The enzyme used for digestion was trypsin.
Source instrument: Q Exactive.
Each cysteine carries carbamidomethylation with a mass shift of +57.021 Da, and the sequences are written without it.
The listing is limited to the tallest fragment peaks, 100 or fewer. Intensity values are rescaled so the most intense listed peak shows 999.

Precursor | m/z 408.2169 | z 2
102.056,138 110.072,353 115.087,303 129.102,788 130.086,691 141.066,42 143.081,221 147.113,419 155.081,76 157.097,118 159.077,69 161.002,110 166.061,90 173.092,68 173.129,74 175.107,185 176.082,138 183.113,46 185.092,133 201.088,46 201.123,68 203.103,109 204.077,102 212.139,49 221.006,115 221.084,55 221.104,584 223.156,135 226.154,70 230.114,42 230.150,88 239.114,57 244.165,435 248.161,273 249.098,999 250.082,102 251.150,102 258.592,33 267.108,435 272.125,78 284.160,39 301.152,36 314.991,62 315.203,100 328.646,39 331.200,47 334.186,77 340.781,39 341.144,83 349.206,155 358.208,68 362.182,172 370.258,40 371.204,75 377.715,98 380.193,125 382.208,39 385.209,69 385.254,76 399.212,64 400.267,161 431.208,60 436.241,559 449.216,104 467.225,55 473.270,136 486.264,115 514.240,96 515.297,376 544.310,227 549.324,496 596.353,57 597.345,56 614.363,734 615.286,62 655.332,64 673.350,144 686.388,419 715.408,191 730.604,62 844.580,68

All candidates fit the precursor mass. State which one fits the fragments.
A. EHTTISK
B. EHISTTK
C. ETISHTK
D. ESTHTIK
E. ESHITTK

Best fit: B
b and y ions that find a matching peak: 4 for A, 9 for B, 4 for C, 2 for D and 5 for E.

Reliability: high
Peak annotations: a1 102.056; imm. H 110.072; y1-H2O 129.102; y1-NH3 130.086; y1 147.113; int. IS-CO 173.129; int. TT-CO 175.107; int. IS-H2O 183.113; int. TT-H2O 185.092; int. IS 201.123; int. TT 203.103; int. HI-CO 223.156; y2-H2O 230.150; a2 239.114; y2 248.161; b2-H2O 249.098; int. HI 251.150; b2 267.108; y3-H2O 331.200; y3 349.206; b3-H2O 362.182; b3 380.193; precursor-H2O++ 399.212; y4 436.241; b4-H2O 449.216; b4 467.225; y5 549.324; y6 686.388